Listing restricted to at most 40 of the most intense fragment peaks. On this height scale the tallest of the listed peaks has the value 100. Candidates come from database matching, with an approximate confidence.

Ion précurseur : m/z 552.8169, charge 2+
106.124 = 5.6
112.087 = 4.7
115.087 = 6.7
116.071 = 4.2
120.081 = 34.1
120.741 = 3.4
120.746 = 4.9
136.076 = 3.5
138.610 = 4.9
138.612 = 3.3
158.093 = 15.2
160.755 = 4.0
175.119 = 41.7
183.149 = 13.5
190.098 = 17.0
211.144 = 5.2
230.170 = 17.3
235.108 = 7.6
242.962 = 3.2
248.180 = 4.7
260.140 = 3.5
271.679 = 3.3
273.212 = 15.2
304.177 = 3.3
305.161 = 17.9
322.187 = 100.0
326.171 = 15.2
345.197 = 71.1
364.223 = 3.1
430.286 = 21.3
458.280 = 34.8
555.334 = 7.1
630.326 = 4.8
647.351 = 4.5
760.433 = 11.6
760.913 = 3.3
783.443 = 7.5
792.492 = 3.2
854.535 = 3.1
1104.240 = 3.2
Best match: (tmt)-DIPIDFR [very high, 99%]
Error: +1.3 ppm; Bonds covered: 5 of 6; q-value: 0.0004; Precursor neutral mass: 1103.619 Da; Residues whose order the peaks leave open: I4-D5
What each peak is:
y1: 175.119
y2: 322.187
y5: 647.351
y6: 760.433
b1: 345.197
b2: 458.280
b3: 555.334
b5: 783.443
y1-NH3: 158.093
y2-H2O: 304.177
y2-NH3: 305.161
y5-NH3: 630.326
a2: 430.286
internal IP-CO: 183.149
internal IP: 211.144
internal PID: 326.171
imm(R-NH3): 112.087
imm(F): 120.081
tag ion: 230.170

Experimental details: Biological source: Drosophila melanogaster. Conditions of this sample: material: whole embryos; time: 3-5 h after egg laying (post-MZT); extract: iPOND streptavidin pull-down of EdU-labelled nascent chromatin; multiplexed conditions: EdU pulse and thymidine chase replicates. Cleaved with trypsin. Fragment ions were generated by HCD.